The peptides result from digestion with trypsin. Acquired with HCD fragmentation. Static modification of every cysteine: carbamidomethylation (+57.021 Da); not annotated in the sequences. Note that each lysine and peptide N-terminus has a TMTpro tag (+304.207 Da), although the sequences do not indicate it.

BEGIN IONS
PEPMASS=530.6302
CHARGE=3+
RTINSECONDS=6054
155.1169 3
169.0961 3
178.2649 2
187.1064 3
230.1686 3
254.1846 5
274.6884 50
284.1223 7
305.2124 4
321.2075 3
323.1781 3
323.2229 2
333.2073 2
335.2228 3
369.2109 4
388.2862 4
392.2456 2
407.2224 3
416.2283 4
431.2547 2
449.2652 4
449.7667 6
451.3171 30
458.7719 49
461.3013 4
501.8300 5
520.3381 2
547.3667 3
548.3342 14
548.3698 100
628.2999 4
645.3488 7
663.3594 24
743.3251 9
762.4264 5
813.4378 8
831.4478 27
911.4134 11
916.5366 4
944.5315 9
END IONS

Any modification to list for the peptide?
Yes, the peptide bears phosphorylation on S6.

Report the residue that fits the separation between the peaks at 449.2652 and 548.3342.
The residue mass of valine (V) is 99.0684, which matches the gap of 99.0690.

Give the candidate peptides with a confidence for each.
SGVDVS[Phospho]LPK
Assignment confidence: 0.99
Also possible: -

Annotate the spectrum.
274.6884 -> y2(2+); 305.2124 -> tag ion; 392.2456 -> b1; 431.2547 -> b2-H2O; 449.2652 -> b2; 451.3171 -> y1; 520.3381 -> a3; 548.3342 -> b3; 548.3698 -> y2; 645.3488 -> b4-H2O; 663.3594 -> b4; 762.4264 -> b5; 831.4478 -> b6-H3PO4; 911.4134 -> b6-H2O; 944.5315 -> b7-H3PO4